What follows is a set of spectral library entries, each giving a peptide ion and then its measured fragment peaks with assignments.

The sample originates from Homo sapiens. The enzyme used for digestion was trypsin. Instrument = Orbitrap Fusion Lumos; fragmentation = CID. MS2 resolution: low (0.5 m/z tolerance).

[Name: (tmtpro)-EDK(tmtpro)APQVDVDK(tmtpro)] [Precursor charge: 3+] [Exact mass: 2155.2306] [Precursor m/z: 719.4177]
'1104.66': 21 y7,
'1052.72': 9 b4,
'1000.89': 100,
'999.80': 41,
'998.97': 26,
'998.21': 36,
'992.00': 12,
'963.97': 7,
'879.63': 6 y5,
'879.01': 6,
'862.02': 6 y10++,
'853.35': 42 b10++,
'804.54': 33 y9++,
'795.97': 19,
'780.39': 17 y4,
'746.41': 66 b8++,
'713.89': 9,
'713.09': 16,
'711.00': 6,
'710.28': 23,
'701.24': 9,
'699.86': 6,
'697.95': 13,
'692.88': 6,
'688.85': 39 b7++,
'687.31': 12,
'684.44': 6,
'683.67': 20,
'675.04': 6,
'665.48': 39 y3,
'647.02': 6,
'639.61': 19 b6++,
'604.53': 11,
'566.40': 17 y2,
'549.30': 18 b2,
'526.85': 32 b4++,
'491.36': 9 b3++,
'451.35': 30 y1,
'450.30': 6,
'388.38': 6
Match probability: 0.99

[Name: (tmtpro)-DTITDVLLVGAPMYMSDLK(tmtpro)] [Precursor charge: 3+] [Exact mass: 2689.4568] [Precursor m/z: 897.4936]
'1417.63': 9 y10 isotope,
'1416.73': 12 y10,
'1403.83': 24 b11 isotope,
'1402.80': 29 b11,
'1331.80': 8 b10,
'1289.84': 50,
'1288.62': 67 y8,
'1276.74': 8,
'1275.69': 31 b9 isotope,
'1274.75': 49 b9,
'1120.91': 11 b18++,
'1062.63': 15 b7,
'1060.60': 9 y6,
'966.63': 32,
'963.61': 7,
'949.33': 9,
'866.00': 8,
'854.46': 9,
'853.30': 15,
'787.84': 7,
'767.33': 8 y4 isotope,
'766.34': 16 y4,
'758.43': 13 y11++,
'757.64': 7,
'708.97': 20 y10++,
'702.58': 29,
'701.89': 59 b11++,
'680.45': 20 y9++,
'679.35': 16 y3,
'666.58': 100 b10++,
'645.64': 22,
'644.92': 37 y8++,
'638.12': 73 b9++,
'588.46': 60 b8++,
'564.39': 27 y2,
'532.41': 16,
'531.70': 41,
'475.20': 23 b6++,
'452.26': 9 y1 isotope,
'451.32': 38 y1
Match probability: 0.99

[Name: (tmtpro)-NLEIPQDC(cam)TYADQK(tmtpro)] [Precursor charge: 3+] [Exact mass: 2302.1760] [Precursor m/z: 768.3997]
'1375.67': 5 b9,
'1304.67': 4 y8,
'1079.43': 14,
'951.30': 18,
'928.43': 10 y5,
'927.05': 4 b13++,
'880.46': 86,
'836.29': 11,
'821.96': 5 y11++,
'805.56': 15 b11++,
'800.66': 25,
'775.41': 14 b4 isotope,
'774.42': 100 b4,
'773.36': 4,
'759.47': 11,
'756.66': 37,
'752.47': 15,
'750.34': 7,
'747.56': 36,
'746.36': 5 a4,
'737.10': 5,
'732.20': 25,
'719.35': 5,
'694.39': 29 y3,
'679.17': 7,
'676.27': 4,
'661.34': 25 b3,
'660.54': 11,
'652.93': 4 y8++,
'643.76': 4,
'642.87': 10,
'633.93': 9,
'584.26': 6,
'580.35': 7 y2 isotope,
'579.40': 31 y2,
'562.33': 5 y2-NH3,
'464.83': 5 y5++,
'451.45': 35 y1,
'431.35': 4,
'413.28': 4
Match probability: 0.99

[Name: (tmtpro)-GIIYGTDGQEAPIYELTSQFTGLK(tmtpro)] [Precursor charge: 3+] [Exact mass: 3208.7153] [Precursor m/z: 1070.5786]
'1620.82': 9 b13 isotope,
'1619.90': 11 b13,
'1410.78': 29,
'1409.76': 46 b11,
'1380.81': 62,
'1371.70': 15 b23-H2O++ or b23-NH3++,
'1339.66': 7 b10 isotope,
'1338.71': 16 b10,
'1315.15': 35 b22-H2O++,
'1295.73': 33,
'1286.69': 9,
'1276.71': 8,
'1245.08': 100 b20++,
'1236.12': 9 b20-H2O++ or b20-NH3++,
'1205.64': 11,
'1185.76': 7 y8,
'1162.65': 8,
'1098.74': 8,
'1084.71': 13 y7,
'1059.05': 16,
'1050.21': 19,
'1024.61': 7 b7,
'1013.43': 14 b16++,
'997.56': 11 y6,
'956.81': 8 b15++,
'936.66': 11 y14++,
'901.34': 13 y13++,
'892.63': 7,
'869.61': 35 y5,
'851.52': 7 y5-H2O,
'751.50': 13 b4,
'722.49': 38 y4,
'670.01': 7 b10++,
'622.54': 10 y3 isotope,
'621.45': 37 y3,
'588.47': 18 b3,
'564.37': 14 y2,
'475.36': 7 b2,
'452.46': 7 y1 isotope,
'451.40': 52 y1
Match probability: 0.99

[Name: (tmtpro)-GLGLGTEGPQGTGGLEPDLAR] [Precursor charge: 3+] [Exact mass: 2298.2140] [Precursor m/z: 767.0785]
'1063.87': 11,
'1054.83': 15,
'1028.18': 16,
'989.54': 24 b8,
'933.57': 17 b7 isotope,
'932.46': 32 b7,
'927.79': 37 y9,
'870.55': 13 y8,
'865.27': 77 b16++,
'856.26': 61 b16-H2O++,
'833.26': 15,
'800.84': 57 b15++,
'792.06': 17,
'758.52': 23,
'755.38': 76,
'751.24': 19,
'749.25': 28 y15++,
'746.73': 27,
'744.22': 39 b14++,
'739.38': 14,
'735.52': 23,
'734.74': 19,
'706.68': 25,
'702.15': 25,
'701.38': 17 y6 isotope,
'700.41': 56 y6,
'687.27': 46 b12++,
'685.09': 19,
'684.35': 20 y14++ or b5-H2O,
'678.35': 15,
'677.53': 13,
'675.68': 16,
'656.07': 25 y13++,
'645.47': 15 b4,
'636.58': 18 b11++,
'608.06': 11 b10++,
'604.42': 13,
'572.39': 27 y5 isotope,
'571.36': 100 y5,
'475.44': 13 b2
Match probability: 0.99